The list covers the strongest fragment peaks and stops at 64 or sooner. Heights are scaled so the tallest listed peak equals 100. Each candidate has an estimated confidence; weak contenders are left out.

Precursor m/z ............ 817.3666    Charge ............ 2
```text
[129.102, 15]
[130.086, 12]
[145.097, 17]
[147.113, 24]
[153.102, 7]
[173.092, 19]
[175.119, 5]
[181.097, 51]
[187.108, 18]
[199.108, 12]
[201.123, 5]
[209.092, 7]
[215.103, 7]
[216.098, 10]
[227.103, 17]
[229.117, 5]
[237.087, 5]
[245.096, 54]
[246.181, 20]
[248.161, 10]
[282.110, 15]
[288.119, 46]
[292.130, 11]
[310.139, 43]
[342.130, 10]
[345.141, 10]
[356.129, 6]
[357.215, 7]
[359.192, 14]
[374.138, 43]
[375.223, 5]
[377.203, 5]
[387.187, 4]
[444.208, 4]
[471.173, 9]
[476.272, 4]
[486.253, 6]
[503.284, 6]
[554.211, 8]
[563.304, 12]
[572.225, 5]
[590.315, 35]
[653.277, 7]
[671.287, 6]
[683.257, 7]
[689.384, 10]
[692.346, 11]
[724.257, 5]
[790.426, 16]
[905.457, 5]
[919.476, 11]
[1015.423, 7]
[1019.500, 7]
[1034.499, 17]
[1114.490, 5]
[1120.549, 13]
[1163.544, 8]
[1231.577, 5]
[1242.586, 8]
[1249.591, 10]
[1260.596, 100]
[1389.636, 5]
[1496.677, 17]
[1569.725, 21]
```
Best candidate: M[Oxidation]PEPEDETVSQEVK
Confidence: confident, 99%
Modifications: oxidation on M1; Formula: C67H108N16O29S; Calculated mass: 1632.7189 Da; Error: -0.1 ppm; Explained intensity: 66%; Bond coverage: 12 of 13; From protein: Pre-mRNA-splicing factor 18 (LOC118269795, A0A2H1WCP4); Protein positions: 51-64; Order taken from the database: M1-P2
Annotated peaks:
- y(1)-H2O, 129.102
- y(1)-NH3, 130.086
- y(1), 147.113
- b(2)-CH4SO, 181.097
- internal VS, 187.108
- internal PE-CO, 199.108
- internal TV, 201.123
- internal PE-H2O, 209.092
- internal SQ, 216.098
- internal PE, 227.103
- internal EV, 229.117
- b(2), 245.096
- y(2), 246.181
- b(3)-CH4SO, 310.139
- internal PED, 342.130
- internal SQE, 345.141
- b(3)-H2O, 356.129
- y(3)-H2O, 357.215
- b(3), 374.138
- y(3), 375.223
- internal VSQE, 444.208
- internal EPED, 471.173
- y(4)-NH3, 486.253
- y(4), 503.284
- y(5), 590.315
- internal PEDETV, 671.287
- y(6), 689.384
- y(7), 790.426
- y(8), 919.476
- y(9), 1034.499
- y(10), 1163.544
- y(11)-H2O, 1242.586
- y(11), 1260.596
- y(12), 1389.636

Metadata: Organisms in this study: Spodoptera frugiperda and Trichoplusia ni. The sample: strain: Sf21; material: cells; extract: tryptic peptides, high pH reversed-phase prefractionated; method: MaxQuant Andromeda peak list, HCD FTMS. Proteins were proteolysed with trypsin. The peak lists were processed by MaxQuant, which moves fragments of known charge to their 1+ m/z.